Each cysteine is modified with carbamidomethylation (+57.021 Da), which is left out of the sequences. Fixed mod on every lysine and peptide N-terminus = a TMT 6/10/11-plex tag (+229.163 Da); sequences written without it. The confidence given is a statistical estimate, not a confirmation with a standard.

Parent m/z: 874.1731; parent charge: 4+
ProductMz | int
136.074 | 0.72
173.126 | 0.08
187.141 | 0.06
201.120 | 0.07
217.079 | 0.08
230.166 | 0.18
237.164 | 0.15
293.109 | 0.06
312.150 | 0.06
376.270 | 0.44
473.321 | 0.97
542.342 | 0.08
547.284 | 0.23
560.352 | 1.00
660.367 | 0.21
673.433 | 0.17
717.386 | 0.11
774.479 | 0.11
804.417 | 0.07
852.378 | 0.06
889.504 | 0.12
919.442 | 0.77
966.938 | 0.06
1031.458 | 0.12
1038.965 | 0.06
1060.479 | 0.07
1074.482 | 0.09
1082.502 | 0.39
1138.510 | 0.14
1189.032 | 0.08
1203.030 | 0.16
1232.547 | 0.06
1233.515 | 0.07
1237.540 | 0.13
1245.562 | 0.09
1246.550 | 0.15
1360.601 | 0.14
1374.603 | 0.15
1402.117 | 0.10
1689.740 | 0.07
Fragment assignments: y1 = 376.270 | y2 = 473.321 | y2++ = 237.164 | y3 = 560.352 | y4 = 673.433 | y5 = 774.479 | y6 = 889.504 | b3 = 547.284 | b4 = 660.367 | b5 = 717.386 | b6 = 804.417 | b7 = 919.442 | b8 = 1082.502 | b9 = 1245.562 | b10 = 1374.603 | b13 = 1689.740 | b15++ = 966.938 | b17++ = 1038.965 | b18++ = 1074.482 | b19++ = 1138.510 | b20++ = 1203.030 | b21++ = 1246.550 | b23++ = 1360.601 | y3-H2O = 542.342 | b21-H2O++ = 1237.540 | b24-H2O++ = 1402.117 | internal LS-CO = 173.126 | internal LS = 201.120 | internal ES = 217.079 | internal YE = 293.109 | Y immonium = 136.074 | tag ion = 230.166
Peptide matches:
#1 STELGSDYYELSDSRGSAQESLDTISPK [99%]
PTMs: only the fixed ones
Calculated monoisotopic mass: 3492.7150 Da
Precursor error: -14.8 ppm
Bond coverage: 21 of 27
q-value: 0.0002
Protein's organism: Mus musculus
Order not fixed by the main ion series: S1-E3, L11-D13, S14-R15, G16-S17

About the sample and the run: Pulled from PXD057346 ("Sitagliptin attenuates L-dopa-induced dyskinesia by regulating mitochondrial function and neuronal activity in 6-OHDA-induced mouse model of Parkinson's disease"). The sample was taken from Mus musculus. Recorded for this sample: run type: fraction series; material: striatum; mixed conditions: vehicle + L-dopa and sitagliptin + L-dopa; fraction: fraction 07. For digestion, trypsin was used. Recorded with HCD fragmentation (instrument: Orbitrap Exploris 240).